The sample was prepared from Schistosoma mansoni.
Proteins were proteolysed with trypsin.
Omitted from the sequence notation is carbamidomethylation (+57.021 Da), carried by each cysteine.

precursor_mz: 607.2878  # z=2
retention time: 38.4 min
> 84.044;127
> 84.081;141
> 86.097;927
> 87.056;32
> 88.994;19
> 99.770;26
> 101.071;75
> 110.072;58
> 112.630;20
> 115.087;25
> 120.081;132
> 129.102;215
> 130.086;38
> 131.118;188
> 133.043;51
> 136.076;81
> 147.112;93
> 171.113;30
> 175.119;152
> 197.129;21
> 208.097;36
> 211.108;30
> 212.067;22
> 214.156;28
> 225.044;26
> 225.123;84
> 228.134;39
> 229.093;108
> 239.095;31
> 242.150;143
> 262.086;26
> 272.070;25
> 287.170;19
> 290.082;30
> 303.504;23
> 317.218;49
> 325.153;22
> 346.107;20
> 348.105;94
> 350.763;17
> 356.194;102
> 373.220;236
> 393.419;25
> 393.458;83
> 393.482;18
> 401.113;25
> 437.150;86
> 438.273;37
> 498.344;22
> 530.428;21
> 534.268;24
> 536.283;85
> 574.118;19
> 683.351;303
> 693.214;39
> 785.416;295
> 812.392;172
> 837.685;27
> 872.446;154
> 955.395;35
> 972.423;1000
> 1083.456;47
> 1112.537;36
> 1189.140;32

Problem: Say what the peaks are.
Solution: 175.119: y1, 373.220: y3, 536.283: y4, 683.351: y5, 812.392: y6, 972.423: y7, 242.150: b2, 356.194: y3-NH3, 955.395: y7-NH3, 1083.456: y8-NH3, 225.123: b2-NH3, 214.156: a2, 262.086: internal-CE-CO, 272.070: internal-CE-H2O, 290.082: internal-CE, 437.150: internal-CEF, 84.044: immonium E-H2O, 86.097: immonium L/I, 101.071: immonium Q, 120.081: immonium F, 133.043: immonium C(cam), 136.076: immonium Y

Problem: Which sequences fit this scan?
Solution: IQCEFYPTR
ID confidence: 0.99
Lower-ranked matches: none found